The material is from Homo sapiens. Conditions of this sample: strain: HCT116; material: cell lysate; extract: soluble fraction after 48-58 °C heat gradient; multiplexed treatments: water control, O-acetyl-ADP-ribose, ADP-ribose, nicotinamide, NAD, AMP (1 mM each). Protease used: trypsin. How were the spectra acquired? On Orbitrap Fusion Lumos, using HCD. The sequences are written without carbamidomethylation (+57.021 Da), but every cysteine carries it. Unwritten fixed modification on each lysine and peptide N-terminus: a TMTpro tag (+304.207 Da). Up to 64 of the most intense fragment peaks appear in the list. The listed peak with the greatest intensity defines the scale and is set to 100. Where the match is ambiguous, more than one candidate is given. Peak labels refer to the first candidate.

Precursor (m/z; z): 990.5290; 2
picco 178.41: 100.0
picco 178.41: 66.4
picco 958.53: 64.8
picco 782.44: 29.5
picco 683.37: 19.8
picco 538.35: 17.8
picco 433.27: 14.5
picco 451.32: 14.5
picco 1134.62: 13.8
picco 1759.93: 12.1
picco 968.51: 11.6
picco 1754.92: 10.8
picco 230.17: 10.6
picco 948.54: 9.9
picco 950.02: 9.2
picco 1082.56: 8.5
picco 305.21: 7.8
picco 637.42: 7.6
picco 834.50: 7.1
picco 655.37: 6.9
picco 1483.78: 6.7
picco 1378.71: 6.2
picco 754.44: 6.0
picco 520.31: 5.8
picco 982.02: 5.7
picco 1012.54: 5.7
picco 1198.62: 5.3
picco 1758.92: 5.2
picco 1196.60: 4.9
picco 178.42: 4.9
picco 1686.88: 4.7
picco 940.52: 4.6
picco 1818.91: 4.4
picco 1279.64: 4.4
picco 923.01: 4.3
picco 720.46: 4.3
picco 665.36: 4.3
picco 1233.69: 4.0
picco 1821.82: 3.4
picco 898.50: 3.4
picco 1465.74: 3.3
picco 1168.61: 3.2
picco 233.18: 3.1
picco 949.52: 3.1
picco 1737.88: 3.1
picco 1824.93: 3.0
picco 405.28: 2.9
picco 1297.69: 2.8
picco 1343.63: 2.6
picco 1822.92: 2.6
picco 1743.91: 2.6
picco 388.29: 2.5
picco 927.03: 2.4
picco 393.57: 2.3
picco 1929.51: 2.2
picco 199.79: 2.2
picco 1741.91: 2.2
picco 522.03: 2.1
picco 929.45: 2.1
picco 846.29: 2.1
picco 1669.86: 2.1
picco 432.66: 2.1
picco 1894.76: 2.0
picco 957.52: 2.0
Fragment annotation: 305.21 = whole tag; 405.28 = a1; 433.27 = b1; 451.32 = y1; 520.31 = b2; 538.35 = y2; 637.42 = y3; 655.37 = a3; 665.36 = b3-H2O; 683.37 = b3; 720.46 = y4-CH4SO; 754.44 = a4; 782.44 = b4; 834.50 = y5-CH4SO; 898.50 = y5; 940.52 = a5; 948.54 = y6-CH4SO; 958.53 = precursor-CH4SO^2+; 968.51 = b5; 982.02 = precursor-NH3^2+; 1012.54 = y6; 1082.56 = b6; 1134.62 = y7-CH4SO; 1168.61 = a7; 1196.60 = b7; 1198.62 = y7; 1233.69 = y8-CH4SO; 1279.64 = b8-CH4SO; 1297.69 = y8; 1343.63 = b8; 1378.71 = b9-CH4SO; 1465.74 = b10-CH4SO; 1483.78 = y10-CH4SO
Matches: {"QSYVWNNM(+15.99)VSK": "99%"}
Modifications: oxidation on M8
Chemical formula: C76[13C]14H140N18[15N]4O25S
Error: +0.1 ppm
Share of listed intensity explained: 53%
Backbone bonds with an ion: 10 of 10
From protein: Pseudouridylate synthase 7 homolog (PUS7, Q96PZ0)
Organism: Homo sapiens
Neutral mass: 1979.043 Da
Specificity: one end was not made by the enzyme
Order not fixed by the main ion series: none